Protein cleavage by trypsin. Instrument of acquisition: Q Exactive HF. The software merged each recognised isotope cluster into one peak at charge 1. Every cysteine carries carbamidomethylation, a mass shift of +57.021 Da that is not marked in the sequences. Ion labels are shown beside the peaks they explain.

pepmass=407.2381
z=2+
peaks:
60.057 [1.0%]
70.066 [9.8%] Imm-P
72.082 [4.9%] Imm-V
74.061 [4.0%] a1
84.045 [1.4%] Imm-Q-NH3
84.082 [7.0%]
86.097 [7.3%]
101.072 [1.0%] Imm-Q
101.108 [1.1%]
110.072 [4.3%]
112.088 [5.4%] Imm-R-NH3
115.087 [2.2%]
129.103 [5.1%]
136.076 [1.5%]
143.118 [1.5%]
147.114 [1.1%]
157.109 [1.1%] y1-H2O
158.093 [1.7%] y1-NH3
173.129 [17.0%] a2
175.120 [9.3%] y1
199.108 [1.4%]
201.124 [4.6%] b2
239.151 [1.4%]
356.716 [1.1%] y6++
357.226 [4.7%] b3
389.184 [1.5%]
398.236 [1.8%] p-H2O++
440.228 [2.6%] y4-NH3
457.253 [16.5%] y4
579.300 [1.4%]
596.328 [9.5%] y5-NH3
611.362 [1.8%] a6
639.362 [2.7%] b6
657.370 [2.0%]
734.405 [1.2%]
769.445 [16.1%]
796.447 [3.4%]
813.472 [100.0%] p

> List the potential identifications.
TVRPGQR [0.90]

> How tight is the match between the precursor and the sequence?
We calculate m/z 407.2381, so the error is 0.0 ppm.

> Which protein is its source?
phospholipase C (plcN1, A0ABY3YUT3), residues 636 to 642.

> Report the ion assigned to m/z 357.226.
The peak at m/z 357.226 is the ion b3, which here means the first 3 residues (TVR), charge 1+.